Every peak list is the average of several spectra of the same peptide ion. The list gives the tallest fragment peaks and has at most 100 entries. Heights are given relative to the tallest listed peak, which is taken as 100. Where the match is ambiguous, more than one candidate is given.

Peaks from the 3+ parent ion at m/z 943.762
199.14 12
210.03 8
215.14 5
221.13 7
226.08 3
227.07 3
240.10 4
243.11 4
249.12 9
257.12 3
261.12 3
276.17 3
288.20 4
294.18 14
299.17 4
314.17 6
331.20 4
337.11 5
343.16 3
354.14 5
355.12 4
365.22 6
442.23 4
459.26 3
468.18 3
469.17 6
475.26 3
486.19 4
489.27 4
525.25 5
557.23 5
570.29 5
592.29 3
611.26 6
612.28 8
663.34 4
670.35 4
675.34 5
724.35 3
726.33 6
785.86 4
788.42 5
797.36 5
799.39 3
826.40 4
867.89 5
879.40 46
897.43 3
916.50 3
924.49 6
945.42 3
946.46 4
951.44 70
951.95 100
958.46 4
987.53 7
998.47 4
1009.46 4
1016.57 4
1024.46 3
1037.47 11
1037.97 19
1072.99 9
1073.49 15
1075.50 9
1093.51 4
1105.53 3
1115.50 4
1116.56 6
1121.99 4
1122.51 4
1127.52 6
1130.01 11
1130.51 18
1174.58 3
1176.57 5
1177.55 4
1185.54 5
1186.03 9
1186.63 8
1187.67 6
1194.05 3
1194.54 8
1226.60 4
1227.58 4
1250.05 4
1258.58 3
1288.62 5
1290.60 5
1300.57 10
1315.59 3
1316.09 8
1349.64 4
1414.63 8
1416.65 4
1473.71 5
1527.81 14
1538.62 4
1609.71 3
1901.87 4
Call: VVDQQN[Deamidated]AGDPAYRPMAGNFANSC[Carbamidomethyl]AFK
How sure: probable, 95%
Mods: deamidation on N6 and carbamidomethylation on C23
Monoisotopic mass: 2828.2646 Da
Cleavages seen: 16 of 25
Order not fixed by the main ion series: G8-D9, P10-Y12, P14-A16, G17-F19, F25-K26
Assigned peaks:
- b2, 199.14
- int AGN, 243.11
- y2-H2O, 276.17
- y2, 294.18
- b3, 314.17
- int VDQ, 343.16
- y3, 365.22
- b4, 442.23
- y4, 525.25
- b5, 570.29
- y5, 612.28
- y6, 726.33
- y14²⁺, 785.86
- y7, 797.36
- y17²⁺, 951.44
- y17²⁺ 13C, 951.95
- y19²⁺, 1037.47
- y19²⁺ 13C, 1037.97
- y20²⁺, 1072.99
- y20²⁺ 13C, 1073.49
- y10, 1115.50
- y21-NH3²⁺, 1121.99
- y21²⁺, 1130.51
- y22-H2O²⁺, 1185.54
- y22-NH3²⁺, 1186.03
- y22²⁺, 1194.54
- y23-NH3²⁺, 1250.05
- y23²⁺, 1258.58
- y12-NH3, 1300.57
- y24²⁺, 1316.09
- y13, 1414.63
- y17, 1901.87

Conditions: Species of origin: Escherichia coli. Peptides were fragmented with HCD.